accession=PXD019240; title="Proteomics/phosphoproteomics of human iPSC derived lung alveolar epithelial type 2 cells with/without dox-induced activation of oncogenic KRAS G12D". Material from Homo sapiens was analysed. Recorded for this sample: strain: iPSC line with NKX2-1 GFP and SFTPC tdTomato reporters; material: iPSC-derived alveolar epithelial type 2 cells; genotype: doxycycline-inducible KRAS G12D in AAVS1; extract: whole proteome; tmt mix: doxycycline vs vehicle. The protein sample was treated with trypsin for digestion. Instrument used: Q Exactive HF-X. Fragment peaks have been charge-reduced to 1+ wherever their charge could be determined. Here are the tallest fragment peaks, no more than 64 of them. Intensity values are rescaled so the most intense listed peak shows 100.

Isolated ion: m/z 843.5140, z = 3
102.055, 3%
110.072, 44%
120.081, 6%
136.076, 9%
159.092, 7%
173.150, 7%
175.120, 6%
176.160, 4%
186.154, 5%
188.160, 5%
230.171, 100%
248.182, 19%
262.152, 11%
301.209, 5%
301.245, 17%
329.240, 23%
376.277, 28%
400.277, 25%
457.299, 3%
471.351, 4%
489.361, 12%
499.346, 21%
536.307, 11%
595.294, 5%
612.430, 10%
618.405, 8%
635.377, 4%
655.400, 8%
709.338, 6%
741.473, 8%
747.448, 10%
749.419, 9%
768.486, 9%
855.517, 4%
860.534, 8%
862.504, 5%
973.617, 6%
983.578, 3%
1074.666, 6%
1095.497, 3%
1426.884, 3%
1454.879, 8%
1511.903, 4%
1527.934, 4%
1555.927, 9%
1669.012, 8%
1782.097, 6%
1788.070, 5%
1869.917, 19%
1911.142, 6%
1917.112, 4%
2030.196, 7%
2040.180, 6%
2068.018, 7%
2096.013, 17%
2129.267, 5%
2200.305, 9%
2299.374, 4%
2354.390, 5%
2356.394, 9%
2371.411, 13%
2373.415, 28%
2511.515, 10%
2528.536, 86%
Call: [+229.1629]-VAVLENQNK[+229.1629]TLIEELK[+229.1629]
Assignment confidence: 99%
Modifications: a TMT 6/10/11-plex tag on the N-terminus, a TMT 6/10/11-plex tag on K9 and a TMT 6/10/11-plex tag on K16
Calculated mass: 2527.5194 Da
Mass error: +0.3 ppm
Intensity explained: 60%
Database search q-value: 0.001
Annotated peaks:
376.277: y1
489.361: y2
618.405: y3
747.448: y4
860.534: y5
973.617: y6
1074.666: y7
1788.070: y11
1917.112: y12
2030.196: y13
2129.267: y14
2200.305: y15
329.240: b1
400.277: b2
499.346: b3
612.430: b4
741.473: b5
855.517: b6
983.578: b7
1454.879: b9
1555.927: b10
1669.012: b11
1782.097: b12
1911.142: b13
2040.180: b14
301.245: a1
471.351: a3
1426.884: a9
1527.934: a10
2528.536: precursor
102.055: imm. E
230.171: intact tag